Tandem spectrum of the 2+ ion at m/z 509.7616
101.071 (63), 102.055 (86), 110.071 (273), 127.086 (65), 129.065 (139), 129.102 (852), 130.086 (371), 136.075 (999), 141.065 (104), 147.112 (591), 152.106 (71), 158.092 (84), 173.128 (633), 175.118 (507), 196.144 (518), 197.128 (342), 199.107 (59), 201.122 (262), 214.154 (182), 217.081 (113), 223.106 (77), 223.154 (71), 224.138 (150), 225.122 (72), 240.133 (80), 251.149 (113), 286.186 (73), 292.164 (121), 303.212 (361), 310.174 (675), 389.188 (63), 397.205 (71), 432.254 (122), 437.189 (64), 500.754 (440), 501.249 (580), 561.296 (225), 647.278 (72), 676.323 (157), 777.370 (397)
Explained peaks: 175.118: y1, 303.212: y2, 432.254: y3, 561.296: y4, 676.323: y5, 777.370: y6, 389.188: y6^2, 158.092: y1-NH3, 286.186: y2-NH3, 224.138: b2-H2O, 225.122: b2-NH3, 101.071: a1, 214.154: a2, 500.754: prec-H2O^2, 501.249: prec-NH3^2, 102.055: immonium E
Best candidate: QLTDEEKR (prob. 0.99)
Calculated monoisotopic mass: 1017.5091 Da
Mass error: -0.4 ppm
Bonds covered: 6 of 7
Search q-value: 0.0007
Protein: BMA-IFB-1, isoform b (bma-ifb-1, A0A0J9XVJ6)
Taxon: Brugia malayi
Order taken from the database: Q1-L2

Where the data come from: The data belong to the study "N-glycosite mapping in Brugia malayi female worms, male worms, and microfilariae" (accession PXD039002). Sample: Brugia malayi. Conditions of this sample: material: microfilariae; time: microfilariae; treatment: PNGase F deglycosylation in 18O water; extract: total tryptic peptides (no enrichment). Proteins were cut into peptides with trypsin. Note that the data were acquired on Q Exactive with HCD fragmentation.